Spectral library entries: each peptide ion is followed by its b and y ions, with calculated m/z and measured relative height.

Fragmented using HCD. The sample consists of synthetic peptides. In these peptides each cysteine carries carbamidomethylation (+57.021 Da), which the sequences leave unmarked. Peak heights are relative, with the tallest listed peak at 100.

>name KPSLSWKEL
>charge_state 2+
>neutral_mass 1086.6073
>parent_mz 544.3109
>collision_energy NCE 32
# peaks
132.102 24 (y1)
226.155 37 (b2)
261.145 11 (y2)
313.187 6 (b3)
389.239 32 (y3)
414.242 7 (b7(2+))
426.271 13 (b4)
478.764 69 (b8(2+))
480.263 33 (y8(2+))
513.303 20 (b5)
575.319 13 (y4)
662.351 22 (y5)
699.382 100 (b6)
775.435 7 (y6)
827.477 70 (b7)
862.467 29 (y7)
956.520 15 (b8)
959.520 71 (y8)

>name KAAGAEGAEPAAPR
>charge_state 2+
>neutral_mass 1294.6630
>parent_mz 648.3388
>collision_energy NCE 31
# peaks
175.119 6 (y1)
200.139 19 (b2)
271.176 17 (b3)
272.172 24 (y2)
328.198 7 (b4)
343.209 6 (y3)
399.235 22 (b5)
414.246 2 (y4)
511.299 81 (y5)
528.278 26 (b6)
548.773 2 (y12(2+))
584.291 3 (y13(2+))
585.299 6 (b7)
640.341 37 (y6)
656.336 11 (b8)
711.378 16 (y7)
768.400 88 (y8)
785.379 32 (b9)
897.442 69 (y9)
953.469 3 (b11)
968.480 21 (y10)
1024.506 17 (b12)
1025.501 73 (y11)
1096.538 100 (y12)
1167.575 66 (y13)

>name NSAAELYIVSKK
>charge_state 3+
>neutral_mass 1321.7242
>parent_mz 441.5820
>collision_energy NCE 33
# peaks
147.113 32 (y1)
202.082 30 (b2)
231.158 4 (y4(2+))
273.119 10 (b3)
275.208 23 (y2)
287.700 7 (y5(2+))
344.156 6 (b4)
362.240 62 (y3)
369.231 8 (y6(2+))
425.773 16 (y7(2+))
461.308 100 (y4)
473.199 8 (b5)
490.295 12 (y8(2+))
525.813 24 (y9(2+))
561.332 9 (y10(2+))
574.392 66 (y5)
586.283 6 (b6)
604.848 5 (y11(2+))
737.456 47 (y6)
749.346 2 (b7)
850.540 24 (y7)
979.582 9 (y8)
1050.619 5 (y9)

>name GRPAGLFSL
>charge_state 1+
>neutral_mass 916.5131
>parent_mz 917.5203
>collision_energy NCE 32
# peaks
214.130 74 (b2)
366.202 14 (y3)
439.241 10 (b5)
552.325 12 (b6)
699.394 14 (b7)
704.398 100 (y7)
786.426 24 (b8)